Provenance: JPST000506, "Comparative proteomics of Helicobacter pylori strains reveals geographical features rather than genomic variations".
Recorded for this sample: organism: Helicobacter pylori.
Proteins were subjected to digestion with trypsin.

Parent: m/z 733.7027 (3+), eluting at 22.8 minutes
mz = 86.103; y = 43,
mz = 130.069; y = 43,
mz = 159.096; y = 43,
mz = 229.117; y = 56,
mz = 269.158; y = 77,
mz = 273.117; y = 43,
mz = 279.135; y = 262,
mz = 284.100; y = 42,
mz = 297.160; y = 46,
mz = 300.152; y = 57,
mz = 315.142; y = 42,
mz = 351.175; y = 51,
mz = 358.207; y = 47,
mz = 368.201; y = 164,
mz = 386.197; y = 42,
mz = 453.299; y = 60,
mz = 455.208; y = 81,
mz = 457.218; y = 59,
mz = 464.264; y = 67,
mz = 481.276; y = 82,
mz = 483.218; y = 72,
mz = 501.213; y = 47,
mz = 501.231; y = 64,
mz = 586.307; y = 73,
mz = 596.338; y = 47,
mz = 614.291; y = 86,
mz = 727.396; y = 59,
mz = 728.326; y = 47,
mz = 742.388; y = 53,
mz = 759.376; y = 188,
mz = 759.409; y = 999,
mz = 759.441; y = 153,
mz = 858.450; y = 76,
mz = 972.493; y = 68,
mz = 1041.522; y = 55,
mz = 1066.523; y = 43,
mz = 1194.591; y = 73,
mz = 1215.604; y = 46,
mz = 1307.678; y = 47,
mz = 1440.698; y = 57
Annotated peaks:
y7	759.409
y11^2	586.307
b3-H2O	297.160
Candidates: {"LSNDEIKDLLNNAEIPTSGR": "55%", "AMGDFSKVEQALADLKNFSK": "5%"}
The fragments do not clearly separate these candidates.
Neutral mass: 2198.086 Da